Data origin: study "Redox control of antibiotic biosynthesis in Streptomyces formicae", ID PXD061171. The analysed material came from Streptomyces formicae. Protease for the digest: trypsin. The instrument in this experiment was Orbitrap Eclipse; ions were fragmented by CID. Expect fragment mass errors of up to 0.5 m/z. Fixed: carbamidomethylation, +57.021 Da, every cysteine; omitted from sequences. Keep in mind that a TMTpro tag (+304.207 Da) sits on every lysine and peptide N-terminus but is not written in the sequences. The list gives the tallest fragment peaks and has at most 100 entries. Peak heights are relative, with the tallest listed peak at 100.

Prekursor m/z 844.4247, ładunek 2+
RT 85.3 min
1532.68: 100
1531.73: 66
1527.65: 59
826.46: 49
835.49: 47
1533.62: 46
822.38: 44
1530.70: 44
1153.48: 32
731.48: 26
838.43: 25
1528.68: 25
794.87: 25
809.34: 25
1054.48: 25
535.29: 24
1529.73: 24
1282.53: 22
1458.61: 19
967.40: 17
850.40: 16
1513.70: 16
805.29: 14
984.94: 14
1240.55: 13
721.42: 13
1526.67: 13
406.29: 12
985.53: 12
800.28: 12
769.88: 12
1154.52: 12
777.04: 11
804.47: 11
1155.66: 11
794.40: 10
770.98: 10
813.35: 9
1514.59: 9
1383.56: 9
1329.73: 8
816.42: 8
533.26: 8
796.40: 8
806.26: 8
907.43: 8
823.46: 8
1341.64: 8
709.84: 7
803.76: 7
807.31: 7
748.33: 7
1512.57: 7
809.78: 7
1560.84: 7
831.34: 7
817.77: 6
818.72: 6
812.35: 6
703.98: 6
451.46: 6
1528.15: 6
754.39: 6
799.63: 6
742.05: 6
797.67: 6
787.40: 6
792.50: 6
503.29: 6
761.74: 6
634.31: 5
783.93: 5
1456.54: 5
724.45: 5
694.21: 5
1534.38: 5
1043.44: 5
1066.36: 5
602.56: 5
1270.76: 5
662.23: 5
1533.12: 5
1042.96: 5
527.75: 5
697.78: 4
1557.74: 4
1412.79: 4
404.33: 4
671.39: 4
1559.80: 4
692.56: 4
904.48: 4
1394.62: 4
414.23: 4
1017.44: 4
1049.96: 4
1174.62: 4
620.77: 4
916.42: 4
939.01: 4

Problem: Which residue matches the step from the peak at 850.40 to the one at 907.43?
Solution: With a residue mass of 57.02, glycine (G) matches the gap of 57.03.

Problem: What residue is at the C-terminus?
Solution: Arginine (R)

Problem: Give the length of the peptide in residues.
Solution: Number of residues: 11.

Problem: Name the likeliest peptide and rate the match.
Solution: TEWEGFWTATR (0.99)

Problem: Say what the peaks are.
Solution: 634.31 is y(5), 838.43 is y(7), 967.40 is y(8), 1153.48 is y(9), 1282.53 is y(10), 406.29 is b(1), 535.29 is b(2), 721.42 is b(3), 850.40 is b(4), 907.43 is b(5), 1054.48 is b(6), 1240.55 is b(7), 1341.64 is b(8), 1412.79 is b(9), 1513.70 is b(10), 1394.62 is b(9)-H2O, 822.38 is a(4), 835.49 is precursor-H2O 2+, 1154.52 is y(9) isotope, 1514.59 is b(10) isotope

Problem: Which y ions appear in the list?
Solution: y5, y7, y8, y9 and y10.

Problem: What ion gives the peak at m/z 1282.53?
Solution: m/z 1282.53 represents y(10), namely the last 10 residues (EWEGFWTATR), charge 1+.